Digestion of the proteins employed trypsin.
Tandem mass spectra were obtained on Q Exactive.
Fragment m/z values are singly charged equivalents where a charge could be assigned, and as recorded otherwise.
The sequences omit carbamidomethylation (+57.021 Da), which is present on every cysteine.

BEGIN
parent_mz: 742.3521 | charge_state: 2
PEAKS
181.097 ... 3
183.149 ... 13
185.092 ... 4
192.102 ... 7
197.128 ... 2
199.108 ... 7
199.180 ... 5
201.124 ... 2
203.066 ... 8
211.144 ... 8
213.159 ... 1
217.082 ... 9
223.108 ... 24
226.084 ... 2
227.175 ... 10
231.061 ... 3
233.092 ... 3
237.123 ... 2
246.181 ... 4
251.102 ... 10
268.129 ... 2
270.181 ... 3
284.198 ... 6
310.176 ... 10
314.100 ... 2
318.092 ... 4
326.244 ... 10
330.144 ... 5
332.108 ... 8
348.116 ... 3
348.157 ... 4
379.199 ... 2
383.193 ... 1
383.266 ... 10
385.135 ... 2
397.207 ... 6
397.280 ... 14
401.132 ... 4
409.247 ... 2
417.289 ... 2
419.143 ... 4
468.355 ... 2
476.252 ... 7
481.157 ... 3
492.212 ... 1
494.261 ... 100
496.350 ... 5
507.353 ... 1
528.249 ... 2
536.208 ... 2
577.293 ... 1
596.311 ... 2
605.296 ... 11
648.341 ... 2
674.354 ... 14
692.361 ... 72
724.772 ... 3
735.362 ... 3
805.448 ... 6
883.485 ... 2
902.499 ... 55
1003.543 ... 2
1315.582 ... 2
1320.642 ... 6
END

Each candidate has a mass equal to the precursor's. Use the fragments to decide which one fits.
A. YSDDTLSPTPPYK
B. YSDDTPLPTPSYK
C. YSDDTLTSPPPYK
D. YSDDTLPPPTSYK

It is B, YSDDTPLPTPSYK. How many b and y ions does each candidate match? 6 for A, 10 for B, 6 for C and 8 for D.

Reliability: confident
Annotated peaks: 181.10 is internal TP-H2O, 183.15 is internal PL-CO, 185.09 is internal PS, 199.11 is internal TP, 203.07 is internal SD, 211.14 is internal PL, 217.08 is internal DT, 223.11 is a2, 231.06 is internal DD, 233.09 is b2-H2O, 251.10 is b2, 310.18 is y2, 314.10 is internal DDT-H2O, 318.09 is internal SDD, 330.14 is internal PSY-H2O, 332.11 is internal DDT, 348.12 is b3-H2O, 348.16 is internal PSY, 379.20 is y3-H2O, 383.19 is internal PTPS, 397.21 is y3, 409.25 is internal TPLP, 419.14 is internal SDDT, 476.25 is y4-H2O, 481.16 is b4, 494.26 is y4, 577.29 is y5-H2O, 674.35 is y6-H2O, 692.36 is y6, 805.45 is y7, 902.50 is y8, 1003.54 is y9, 1320.64 is y12